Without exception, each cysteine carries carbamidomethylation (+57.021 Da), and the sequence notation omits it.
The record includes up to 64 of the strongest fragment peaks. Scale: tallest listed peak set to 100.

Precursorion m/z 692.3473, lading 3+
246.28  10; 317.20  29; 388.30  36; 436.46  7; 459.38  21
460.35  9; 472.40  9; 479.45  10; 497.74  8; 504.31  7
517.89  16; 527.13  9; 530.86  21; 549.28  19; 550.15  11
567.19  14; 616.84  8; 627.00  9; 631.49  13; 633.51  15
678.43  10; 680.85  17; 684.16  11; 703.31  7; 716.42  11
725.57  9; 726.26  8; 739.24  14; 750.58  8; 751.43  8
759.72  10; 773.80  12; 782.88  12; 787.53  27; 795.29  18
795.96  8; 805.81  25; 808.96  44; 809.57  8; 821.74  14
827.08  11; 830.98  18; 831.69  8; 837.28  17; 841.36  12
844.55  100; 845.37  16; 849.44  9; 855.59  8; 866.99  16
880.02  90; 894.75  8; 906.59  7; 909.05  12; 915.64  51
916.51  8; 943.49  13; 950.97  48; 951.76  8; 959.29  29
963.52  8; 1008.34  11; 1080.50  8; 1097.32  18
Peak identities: [(246.28, "y2"), (317.20, "y3"), (388.30, "y4"), (459.38, "y5"), (716.42, "y8"), (787.53, "y9"), (844.55, "y10"), (943.49, "y11"), (472.40, "y11^2"), (849.44, "b10"), (773.80, "b18^2"), (808.96, "b19^2"), (880.02, "b21^2"), (915.64, "b22^2"), (950.97, "b23^2"), (517.89, "b13-98^2"), (631.49, "b16-98^2"), (830.98, "b21-98^2"), (906.59, "b22-18^2"), (460.35, "y5 iso1"), (845.37, "y10 iso1")]
Peptide call: AGSVAGPS[+79.9663]AAVLAVGADAAAAAAR - 0.60; else AGS[+79.9663]VAGPSAAVLAVGADAAAAAAR - 0.30

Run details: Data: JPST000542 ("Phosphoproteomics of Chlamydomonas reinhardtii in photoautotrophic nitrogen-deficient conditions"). The study asks which phosphorylation events depend on the kinase TAR1 in Chlamydomonas reinhardtii under photoautotrophic nitrogen-deficient conditions with air containing 5% CO2. Wild type, the tar1-1 mutant and a third line (C1, probably a complemented line) were sampled at 0, 0.5 and 6 h, with four replicates each, for phosphoproteomics. Recorded for this sample: organism: Chlamydomonas reinhardtii; material: cells; medium: photoautotrophic, nitrogen-deficient, air with 5% CO2. Enzyme used for proteolysis: trypsin. Spectra from LTQ Orbitrap. Fragment m/z values are accurate only to about 0.5.